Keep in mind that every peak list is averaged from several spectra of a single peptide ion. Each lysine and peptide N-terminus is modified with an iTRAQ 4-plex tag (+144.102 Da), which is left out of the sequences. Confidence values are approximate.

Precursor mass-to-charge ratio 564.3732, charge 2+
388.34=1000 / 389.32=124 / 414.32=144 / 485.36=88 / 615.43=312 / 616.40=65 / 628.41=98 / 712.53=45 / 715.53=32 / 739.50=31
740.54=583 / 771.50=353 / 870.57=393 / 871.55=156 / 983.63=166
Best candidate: IVGVNIPK (very strong, 99%)
Mods: only the fixed ones
Intensity explained: 91%
Bond coverage: 5 of 7
Residues the ladder does not order: N5-I6, P7-K8
Fragment assignments:
y2	388.34
y2 M+1	389.32
b3	414.32
a4	485.36
y4	615.43
y4 M+1	616.40
a6	712.53
b6	740.54
y6	771.50
y7	870.57
y7 M+1	871.55

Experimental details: Origin (species): Arabidopsis thaliana. Frag. method: CID. The fragment scans are low resolution (about ±0.5 m/z).